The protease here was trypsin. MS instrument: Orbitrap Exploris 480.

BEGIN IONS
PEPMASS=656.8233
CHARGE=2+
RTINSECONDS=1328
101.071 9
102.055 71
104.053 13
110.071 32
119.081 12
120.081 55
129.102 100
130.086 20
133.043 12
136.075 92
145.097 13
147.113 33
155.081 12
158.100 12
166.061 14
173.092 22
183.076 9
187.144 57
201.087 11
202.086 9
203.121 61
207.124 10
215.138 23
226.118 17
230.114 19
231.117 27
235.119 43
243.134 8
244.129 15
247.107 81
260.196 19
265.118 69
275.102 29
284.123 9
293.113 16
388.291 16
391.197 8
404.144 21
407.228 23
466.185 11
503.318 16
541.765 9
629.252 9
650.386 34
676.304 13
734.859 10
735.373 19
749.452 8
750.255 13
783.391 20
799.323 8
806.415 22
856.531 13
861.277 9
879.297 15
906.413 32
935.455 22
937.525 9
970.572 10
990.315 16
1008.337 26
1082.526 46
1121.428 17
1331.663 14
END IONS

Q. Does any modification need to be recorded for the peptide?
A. Negative.

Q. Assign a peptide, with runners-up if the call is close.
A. MVFEAGRDPYK [0.99]

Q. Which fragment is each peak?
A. y1 (147.113), y3 (407.228), y6 (735.373), y7 (806.415), y8 (935.455), y9 (1082.526), y9++ (541.765), b2 (231.117), b8 (906.413), y1-H2O (129.102), y1-NH3 (130.086), a2 (203.121), imm E (102.055), imm M (104.053), imm F (120.081), imm Y (136.075)